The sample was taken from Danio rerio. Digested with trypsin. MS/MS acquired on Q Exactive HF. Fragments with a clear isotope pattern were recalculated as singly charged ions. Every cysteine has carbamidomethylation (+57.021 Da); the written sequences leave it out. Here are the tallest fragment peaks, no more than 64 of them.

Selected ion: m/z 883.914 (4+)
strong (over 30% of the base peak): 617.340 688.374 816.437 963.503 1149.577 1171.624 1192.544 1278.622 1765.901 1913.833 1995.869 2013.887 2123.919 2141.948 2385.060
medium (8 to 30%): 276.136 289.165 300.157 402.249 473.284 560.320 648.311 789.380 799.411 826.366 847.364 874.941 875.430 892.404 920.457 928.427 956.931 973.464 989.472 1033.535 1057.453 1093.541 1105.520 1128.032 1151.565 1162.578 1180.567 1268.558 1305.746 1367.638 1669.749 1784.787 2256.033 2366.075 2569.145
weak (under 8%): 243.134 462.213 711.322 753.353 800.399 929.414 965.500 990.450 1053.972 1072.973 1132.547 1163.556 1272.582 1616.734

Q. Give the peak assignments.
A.
IE internal: 243.134
FQ internal: 276.136
y2: 289.165
y3: 402.249
WFQ internal: 462.213
y4: 473.284
y5: 560.320
y6: 617.340
y7: 688.374
b13^2: 711.322
y8-NH3: 799.411
y8: 816.437
b15-H2O^2: 826.366
y15^2: 875.430
b16^2: 892.404
b17^2: 956.931
y9: 963.503
b10: 1057.453
b20^2: 1128.032
y30^3: 1132.547
y10: 1149.577
b21^2: 1192.544
y11: 1278.622
b15: 1669.749
b18-H2O: 1995.869
b18: 2013.887
b19-H2O: 2123.919
b19: 2141.948
b21-H2O: 2366.075

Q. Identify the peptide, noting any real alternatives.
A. HTDGSSETIELNHTFNETQIEWFQAGSALNR
Estimated probability: 0.99

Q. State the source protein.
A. Aconitate hydratase, mitochondrial (aco2, Q6PEI6), residues 746 to 776.

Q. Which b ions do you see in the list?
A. b10, b13, b15, b16, b17, b18, b19, b20 and b21.

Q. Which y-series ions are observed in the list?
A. y2, y3, y4, y5, y6, y7, y8, y9, y10, y11, y15 and y30.

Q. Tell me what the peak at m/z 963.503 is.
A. The ion y9 gives the peak at m/z 963.503; it corresponds to the last 9 residues (FQAGSALNR), charge 1+.